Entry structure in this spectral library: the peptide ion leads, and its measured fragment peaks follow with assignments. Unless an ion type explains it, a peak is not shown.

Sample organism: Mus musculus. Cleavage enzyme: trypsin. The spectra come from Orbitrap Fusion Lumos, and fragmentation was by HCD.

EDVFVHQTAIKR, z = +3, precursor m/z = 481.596
120.08	26 [imm. F]
175.12	14 [y1]
217.08	5 [a2]
219.15	13 [int. VF-28]
227.07	13 [b2-18]
237.13	12 [int. VH]
245.08	15 [b2]
247.14	8 [int. VF]
266.12	7 [int. HQ]
303.21	6 [y2]
326.13	7 [b3-18]
350.21	5 [y6-17^2+]
367.22	10 [y9^3+]
384.20	8 [int. FVH]
400.24	6 [y10^3+]
416.30	12 [y3]
418.25	8 [y7-18^2+]
427.25	100 [y7^2+]
468.28	5 [y8-17^2+]
473.20	6 [b4-18]
475.59	17 [p-18^3+]
476.79	45 [y8^2+]
487.34	11 [y4]
541.81	7 [y9-17^2+]
550.32	67 [y9^2+]
588.38	26 [y5]
599.86	21 [y10^2+]
657.37	10 [y11^2+]
699.42	5 [y6-17]
716.44	44 [y6]
853.50	18 [y7]
Estimated probability: 99%

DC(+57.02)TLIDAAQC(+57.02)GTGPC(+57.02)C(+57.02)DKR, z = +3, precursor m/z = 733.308
175.12	37 [y1]
276.07	35 [b2]
303.21	22 [y2]
359.10	30 [b3-18]
472.19	25 [b4-18]
705.29	19 [y12^2+]
740.82	48 [y13^2+]
798.32	65 [y14^2+]
835.35	34 [y6]
854.86	100 [y15^2+]
892.38	27 [y7]
911.41	61 [y16^2+]
961.94	45 [y17^2+]
1210.48	21 [y10]
1211.48	27 [y10 iso1]
Estimated probability: 99%